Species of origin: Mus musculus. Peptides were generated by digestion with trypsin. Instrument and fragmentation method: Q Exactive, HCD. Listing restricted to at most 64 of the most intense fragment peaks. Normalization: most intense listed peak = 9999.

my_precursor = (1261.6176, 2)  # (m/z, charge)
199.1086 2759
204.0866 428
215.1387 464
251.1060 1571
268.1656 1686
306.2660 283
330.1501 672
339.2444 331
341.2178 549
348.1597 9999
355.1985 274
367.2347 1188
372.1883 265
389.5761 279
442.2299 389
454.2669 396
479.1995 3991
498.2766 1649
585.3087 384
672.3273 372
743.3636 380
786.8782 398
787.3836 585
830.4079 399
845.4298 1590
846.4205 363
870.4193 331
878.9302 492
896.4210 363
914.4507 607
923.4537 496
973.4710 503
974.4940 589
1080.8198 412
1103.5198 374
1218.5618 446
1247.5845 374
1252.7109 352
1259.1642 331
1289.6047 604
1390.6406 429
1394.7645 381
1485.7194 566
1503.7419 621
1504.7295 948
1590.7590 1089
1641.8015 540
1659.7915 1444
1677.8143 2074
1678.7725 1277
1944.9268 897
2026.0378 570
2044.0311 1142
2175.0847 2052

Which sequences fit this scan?
  TITSQWKEEDATLSSPAVVMPTM	99%

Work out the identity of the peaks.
{"internal PT": 199.1086, "b2": 215.1387, "y2": 251.1060, "internal PAV": 268.1656, "y3-H2O": 330.1501, "y3": 348.1597, "internal SPAV": 355.1985, "internal PAVV": 367.2347, "y4": 479.1995, "internal PAVVM": 498.2766, "b13-H2O^2+": 743.3636, "b14-H2O^2+": 786.8782, "b14-NH3^2+": 787.3836, "b15-H2O^2+": 830.4079, "y8": 845.4298, "b16-H2O^2+": 878.9302, "y9-H2O": 914.4507, "b17^2+": 923.4537, "b8": 974.4940, "b9": 1103.5198, "b10": 1218.5618, "b11": 1289.6047, "b12": 1390.6406, "b13-H2O": 1485.7194, "b13": 1503.7419, "b14": 1590.7590, "b15-H2O": 1659.7915, "b15": 1677.8143, "b18": 1944.9268, "b19-H2O": 2026.0378, "b19": 2044.0311, "b20": 2175.0847}

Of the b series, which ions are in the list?
b2, b8, b9, b10, b11, b12, b13, b14, b15, b17, b18, b19 and b20.

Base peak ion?
m/z 348.1597 represents y3, namely the last 3 residues (PTM), charge 1+.

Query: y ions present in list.
y2, y3, y4 and y8.

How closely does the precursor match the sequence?
Against the calculated m/z of 1261.6113, the error is +5.0 ppm.